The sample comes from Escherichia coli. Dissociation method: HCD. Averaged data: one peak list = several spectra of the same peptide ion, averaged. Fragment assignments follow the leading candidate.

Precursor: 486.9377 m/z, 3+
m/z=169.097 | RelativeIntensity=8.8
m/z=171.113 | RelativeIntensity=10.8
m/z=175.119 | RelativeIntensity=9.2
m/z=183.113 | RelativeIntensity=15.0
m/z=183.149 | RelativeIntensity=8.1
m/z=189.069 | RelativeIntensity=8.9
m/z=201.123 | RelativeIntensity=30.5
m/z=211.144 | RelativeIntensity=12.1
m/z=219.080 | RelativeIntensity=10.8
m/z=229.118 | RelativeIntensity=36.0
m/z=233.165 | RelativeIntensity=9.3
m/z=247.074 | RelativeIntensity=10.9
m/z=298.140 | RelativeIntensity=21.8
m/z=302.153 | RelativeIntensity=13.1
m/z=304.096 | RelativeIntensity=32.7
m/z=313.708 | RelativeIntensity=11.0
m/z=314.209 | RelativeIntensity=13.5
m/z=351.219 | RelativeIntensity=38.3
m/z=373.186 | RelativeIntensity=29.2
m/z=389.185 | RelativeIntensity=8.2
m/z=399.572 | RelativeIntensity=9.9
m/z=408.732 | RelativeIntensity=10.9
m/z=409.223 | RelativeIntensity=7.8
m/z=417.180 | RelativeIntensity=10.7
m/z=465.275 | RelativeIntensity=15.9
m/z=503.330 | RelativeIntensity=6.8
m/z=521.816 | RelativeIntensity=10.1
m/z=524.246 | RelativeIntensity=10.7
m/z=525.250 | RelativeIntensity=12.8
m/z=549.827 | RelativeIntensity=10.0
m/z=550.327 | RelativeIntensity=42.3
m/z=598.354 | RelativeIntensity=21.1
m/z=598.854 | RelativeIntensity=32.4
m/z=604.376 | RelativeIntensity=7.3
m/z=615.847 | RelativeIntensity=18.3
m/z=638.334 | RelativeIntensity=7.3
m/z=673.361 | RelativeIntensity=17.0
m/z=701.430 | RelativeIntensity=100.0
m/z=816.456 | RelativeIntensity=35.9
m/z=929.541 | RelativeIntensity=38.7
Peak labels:
m/z 175.12: y(1)+
m/z 503.33: y(4)+
m/z 604.38: y(5)+
m/z 701.43: y(6)+
m/z 351.22: y(6)++
m/z 816.46: y(7)+
m/z 408.73: y(7)++
m/z 929.54: y(8)+
m/z 465.28: y(8)++
m/z 521.82: y(9)++
m/z 550.33: y(10)++
m/z 615.85: y(11)++
m/z 673.36: y(12)++
m/z 229.12: b(2)+
m/z 417.18: b(4)+
m/z 201.12: a(2)+
m/z 389.19: a(4)+
m/z 171.11: internal GI
m/z 189.07: internal MG
m/z 219.08: internal DM-CO
m/z 247.07: internal DM
m/z 302.15: internal MGI
m/z 304.10: internal DMG
Peptide: IDMGILDPTKVTR - 0.99
Chemical formula: C63H111N17O20S | Theoretical neutral mass: 1457.7912 Da | Matched intensity: 68% | Cleavages seen: 10 of 12 | Source protein: Chaperonin GroEL (groEL, P0A6F5) | Location: 489-501 | Species: Escherichia coli | Stretches of unproven order: K10-T12